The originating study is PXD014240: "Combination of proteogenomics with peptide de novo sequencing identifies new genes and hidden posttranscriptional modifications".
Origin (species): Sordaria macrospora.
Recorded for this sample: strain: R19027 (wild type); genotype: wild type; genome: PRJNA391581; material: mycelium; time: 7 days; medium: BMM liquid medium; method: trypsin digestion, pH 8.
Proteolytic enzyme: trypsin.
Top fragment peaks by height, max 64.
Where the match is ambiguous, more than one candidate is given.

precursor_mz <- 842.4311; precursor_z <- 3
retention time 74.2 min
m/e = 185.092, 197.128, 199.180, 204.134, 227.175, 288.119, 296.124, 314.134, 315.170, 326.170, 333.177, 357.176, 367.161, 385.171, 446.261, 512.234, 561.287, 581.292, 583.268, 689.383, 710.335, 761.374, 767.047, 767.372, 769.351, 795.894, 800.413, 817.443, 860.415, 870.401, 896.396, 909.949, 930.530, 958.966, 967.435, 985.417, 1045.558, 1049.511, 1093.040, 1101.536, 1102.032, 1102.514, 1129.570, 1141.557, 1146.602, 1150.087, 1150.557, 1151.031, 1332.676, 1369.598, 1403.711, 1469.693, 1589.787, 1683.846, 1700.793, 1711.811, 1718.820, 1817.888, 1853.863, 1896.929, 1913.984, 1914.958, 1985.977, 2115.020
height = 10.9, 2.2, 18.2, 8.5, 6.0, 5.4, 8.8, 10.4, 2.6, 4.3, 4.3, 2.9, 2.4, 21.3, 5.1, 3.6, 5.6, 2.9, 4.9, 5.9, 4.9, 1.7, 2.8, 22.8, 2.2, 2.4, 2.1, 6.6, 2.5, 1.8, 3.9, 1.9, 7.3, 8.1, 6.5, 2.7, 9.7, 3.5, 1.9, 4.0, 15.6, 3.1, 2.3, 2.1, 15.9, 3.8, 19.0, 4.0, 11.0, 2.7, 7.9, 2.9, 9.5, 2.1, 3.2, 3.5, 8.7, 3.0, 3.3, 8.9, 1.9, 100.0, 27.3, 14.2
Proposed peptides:
1) LLPSEAPVEGEAWTDIQKDIEGK (very high)
PTMs: none
Elemental formula: C112H177N27O39
Calculated monoisotopic mass: 2524.2697 Da
Explained intensity: 73%
Organism: Sordaria macrospora
Neutral mass: 2524.271 Da
Order taken from the database: G10-E11, G22-K23
Labelled peaks:
y2	204.134
y3	333.177
y4	446.261
y5	561.287
y6	689.383
y7	817.443
y8	930.530
y9	1045.558
y10	1146.602
y11	1332.676
y12	1403.711
y14	1589.787
y15	1718.820
y16	1817.888
y17	1914.958
y18	1985.977
y19	2115.020
y20 2+	1101.536
b2	227.175
y3-H2O	315.170
y7-NH3	800.413
y10-NH3	1129.570
y17-H2O	1896.929
y19-NH3 2+	1049.511
a2	199.180
internal-PS	185.092
internal-PV	197.128
internal-SEA	288.119
internal-PSE-H2O	296.124
internal-PSE	314.134
internal-PVE	326.170
internal-DIQ	357.176
internal-PSEA	385.171
internal-PVEGE	512.234
internal-PSEAPV	581.292
internal-PVEGEA	583.268